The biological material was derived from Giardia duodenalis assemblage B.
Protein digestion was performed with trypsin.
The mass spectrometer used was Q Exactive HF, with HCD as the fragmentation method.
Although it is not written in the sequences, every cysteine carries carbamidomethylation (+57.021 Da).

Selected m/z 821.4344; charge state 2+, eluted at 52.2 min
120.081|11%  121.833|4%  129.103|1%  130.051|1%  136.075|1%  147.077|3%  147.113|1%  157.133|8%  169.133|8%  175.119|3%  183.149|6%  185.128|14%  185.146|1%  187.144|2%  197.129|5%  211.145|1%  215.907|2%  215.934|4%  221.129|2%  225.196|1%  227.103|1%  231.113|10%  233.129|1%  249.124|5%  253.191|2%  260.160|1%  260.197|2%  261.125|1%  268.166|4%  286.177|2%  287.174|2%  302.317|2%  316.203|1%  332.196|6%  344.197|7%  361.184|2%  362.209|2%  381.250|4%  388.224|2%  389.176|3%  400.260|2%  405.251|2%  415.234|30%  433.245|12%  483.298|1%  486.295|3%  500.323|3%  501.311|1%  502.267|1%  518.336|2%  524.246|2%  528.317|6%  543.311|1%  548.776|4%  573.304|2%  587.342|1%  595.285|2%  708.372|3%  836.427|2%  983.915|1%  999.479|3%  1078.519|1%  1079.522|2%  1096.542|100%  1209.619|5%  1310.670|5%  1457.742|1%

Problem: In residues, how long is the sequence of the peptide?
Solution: Length: 14 residues.

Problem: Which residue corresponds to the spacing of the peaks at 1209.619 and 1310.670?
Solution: Subtraction gives 101.051, which matches the residue mass of threonine (T) (101.048).

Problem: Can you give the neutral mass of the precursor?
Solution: 1640.854 Da. Working: subtract the proton mass 1.00728 from the m/z, then multiply by 2.

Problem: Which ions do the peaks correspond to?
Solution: 120.081 = imm F, 136.075 = imm Y, 157.133 = a2, 175.119 = y1, 183.149 = int. IP-28, 185.128 = b2, 211.145 = int. IP, 221.129 = int. FT-28, 231.113 = int. FT-18, 233.129 = int. PY-28, 249.124 = int. FT, 261.125 = int. PY, 332.196 = b3, 344.197 = int. LFT-18, 361.184 = y3, 362.209 = int. LFT, 405.251 = a4, 415.234 = b4-18, 433.245 = b4, 502.267 = int. IPYQ, 524.246 = y4, 528.317 = b5-18, 548.776 = y9^2, 573.304 = int. PYQLA, 595.285 = y5, 708.372 = y6, 836.427 = y7, 1079.522 = y9-17, 1096.542 = y9, 1209.619 = y10, 1310.670 = y11, 1457.742 = y12

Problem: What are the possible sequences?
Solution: ALFTIPYQLAYGER
Est. probability: 0.99